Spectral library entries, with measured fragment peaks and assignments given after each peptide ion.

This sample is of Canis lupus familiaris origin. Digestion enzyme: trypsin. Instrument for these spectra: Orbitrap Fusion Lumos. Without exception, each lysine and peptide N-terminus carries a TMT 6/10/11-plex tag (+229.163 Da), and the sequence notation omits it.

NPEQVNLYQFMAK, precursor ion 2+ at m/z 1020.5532
	'1290.168','15'
	'1188.626','21'
	'1016.544','22' "y6"
	'1012.544','32'
	'911.473','29' "b6"
	'801.493','16'
	'797.436','32' "b5"
	'725.418','26' "y4"
	'698.368','40' "b4"
	'670.374','25' "a4"
	'637.264','16'
	'633.343','15'
	'578.355','27' "y3"
	'570.309','34' "b3"
	'542.315','18' "a3"
	'447.312','30' "y2"
	'441.267','15' "b2"
	'388.302','14'
	'376.276','47' "y1"
	'373.918','17'
	'355.160','30' "int PEQ"
	'344.213','83' "b1"
	'316.218','37' "a1"
	'255.316','14'
	'230.170','100' "tag ion"
	'202.039','13'
	'178.295','16'
	'151.940','13'
	'150.811','13'
	'148.136','13'
	'139.347','11'
	'136.076','12' "imm Y"
	'125.079','10'
	'116.838','11'
	'116.790','10'
	'116.255','8'
	'109.732','9'
	'103.749','10'
P(correct): 0.99